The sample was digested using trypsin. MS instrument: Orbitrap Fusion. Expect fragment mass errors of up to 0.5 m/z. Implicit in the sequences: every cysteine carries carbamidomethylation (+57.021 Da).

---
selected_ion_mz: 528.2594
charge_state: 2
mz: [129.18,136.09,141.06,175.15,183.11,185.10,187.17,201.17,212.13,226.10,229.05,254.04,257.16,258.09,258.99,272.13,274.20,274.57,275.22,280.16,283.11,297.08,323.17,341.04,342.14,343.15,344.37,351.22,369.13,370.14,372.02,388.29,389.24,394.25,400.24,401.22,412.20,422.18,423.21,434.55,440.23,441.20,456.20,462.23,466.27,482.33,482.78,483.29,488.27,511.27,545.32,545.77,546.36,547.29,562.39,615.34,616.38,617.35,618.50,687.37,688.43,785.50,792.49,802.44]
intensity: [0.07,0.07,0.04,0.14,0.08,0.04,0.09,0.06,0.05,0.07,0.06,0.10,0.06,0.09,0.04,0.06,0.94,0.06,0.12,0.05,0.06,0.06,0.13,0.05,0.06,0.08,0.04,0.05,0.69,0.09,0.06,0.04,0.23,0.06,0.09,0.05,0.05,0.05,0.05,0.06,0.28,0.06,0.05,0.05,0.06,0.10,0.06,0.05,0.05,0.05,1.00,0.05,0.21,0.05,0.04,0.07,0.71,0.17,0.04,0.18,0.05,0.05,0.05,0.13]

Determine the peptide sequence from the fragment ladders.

Precursor m/z = 528.2594, charge = 2+, neutral mass = 1054.504 Da.

Take water plus a proton (19.018) as the start and read the y series from the C-terminus:
y1 175.15: +156.13 = R
y2 274.20: +99.05 = V
y3 389.24: +115.04 = D
y4 488.27: +99.03 = V
y5 545.32: +57.05 = G
y6 616.38: +71.06 = A
y7 687.37: +70.99 = A
y8 802.44: +115.07 = D
Difference between MH+ and the last y ion: 253.07 = a gap that could be P + R

In the b series, reading runs from the N-terminus and begins at a proton (1.007):
b(n) 183.11: +182.10 = residues left unassigned
b(n) 254.04: +70.93 = A
b(n) 369.13: +115.09 = D
b(n) 440.23: +71.10 = A
b(n) 511.27: +71.04 = A

These steps get as far as <gap 182.10>ADAAGVDVR, leaving the gaps open.

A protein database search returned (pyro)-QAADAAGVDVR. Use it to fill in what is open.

(pyro)-QA weighs 182.069, for the gap of 182.10.
Calculated mass 1054.504 Da; observed 1054.504 Da.

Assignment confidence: 99%
Peak assignments: y1 at 175.15, b2 at 183.11, a3 at 226.10, b3 at 254.04, y2-NH3 at 257.16, y2 at 274.20, b4-H2O at 351.22, b4 at 369.13, b4 isotope at 370.14, y3 at 389.24, a5 at 412.20, b5-H2O at 422.18, b5-NH3 at 423.21, b5 at 440.23, b5 isotope at 441.20, y4 at 488.27, b6 at 511.27, y5 at 545.32, y6 at 616.38, y6 isotope at 617.35, y7 at 687.37, y7 isotope at 688.43, y8 at 802.44